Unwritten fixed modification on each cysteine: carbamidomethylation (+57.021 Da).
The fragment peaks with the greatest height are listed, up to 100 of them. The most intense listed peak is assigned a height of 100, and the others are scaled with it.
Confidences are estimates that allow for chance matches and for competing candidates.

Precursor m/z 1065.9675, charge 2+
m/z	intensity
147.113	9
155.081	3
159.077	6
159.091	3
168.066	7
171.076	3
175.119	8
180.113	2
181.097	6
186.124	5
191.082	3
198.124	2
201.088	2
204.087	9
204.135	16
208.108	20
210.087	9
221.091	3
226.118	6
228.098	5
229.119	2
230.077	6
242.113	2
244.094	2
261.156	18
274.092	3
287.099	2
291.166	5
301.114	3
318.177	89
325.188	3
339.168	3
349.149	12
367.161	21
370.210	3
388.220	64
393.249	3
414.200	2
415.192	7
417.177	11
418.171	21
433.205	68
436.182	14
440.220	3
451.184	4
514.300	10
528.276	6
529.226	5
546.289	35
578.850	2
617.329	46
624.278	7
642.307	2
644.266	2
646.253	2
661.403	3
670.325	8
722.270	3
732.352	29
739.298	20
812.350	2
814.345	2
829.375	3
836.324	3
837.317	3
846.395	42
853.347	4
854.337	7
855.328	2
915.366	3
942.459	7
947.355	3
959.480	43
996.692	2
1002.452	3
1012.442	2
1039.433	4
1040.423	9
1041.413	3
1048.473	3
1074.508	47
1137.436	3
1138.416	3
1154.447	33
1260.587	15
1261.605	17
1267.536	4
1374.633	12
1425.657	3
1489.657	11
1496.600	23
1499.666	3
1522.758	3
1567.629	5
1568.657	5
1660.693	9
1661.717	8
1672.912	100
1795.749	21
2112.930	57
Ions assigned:
147.113 y1+ +K
204.135 y2+ +G
261.156 y3+ +G
318.177 y4+ +G
433.205 y5+ +D
546.289 y6+ +L
617.329 y7+ +A
732.352 y8+ +D
846.395 y9+ +N
959.480 y10+ +L
1074.508 y11+ +D
1260.587 y12+ +W
1374.633 y13+ +N
1489.657 y14+ +D
226.118 b2+ +QP
186.124 y2-H2O+
415.192 y5-H2O+
528.276 y6-H2O+
829.375 y9-NH3+
942.459 y10-NH3+
208.108 b2-H2O+
367.161 b4-NH3+
624.278 b7-H2O+
739.298 b8-H2O+
853.347 b9-H2O+
1039.433 b10-H2O+
1154.447 b11-H2O+
1267.536 b12-H2O+
1496.600 b14-H2O+
1567.629 b15-H2O+
1795.749 b17-H2O+
198.124 a2+
155.081 int PG
159.077 int GT
229.119 int DL
230.077 int ND
287.099 int GND
301.114 int NDA
414.200 int LNDA
159.091 W immonium
Top hit: QPGTSGNDNWDLNDALDGGGK (high)
Molecular formula: C87H131N27O36
Monoisotopic mass: 2129.9250 Da
Error: -2.1 ppm
Bond coverage: 15 of 20
Order not shown by the fragments: Q1-P2, G3-N7

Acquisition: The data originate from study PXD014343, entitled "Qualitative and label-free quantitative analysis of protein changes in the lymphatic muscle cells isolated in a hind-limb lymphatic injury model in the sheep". Species sampled: Ovis aries. The sample: material: primary lymphatic muscle cells (cultured); medium: DMEM high glucose with 10% fetal bovine serum; pooling: cells pooled from three sheep by leg of origin. The digesting enzyme was trypsin. The instrument used was Q Exactive.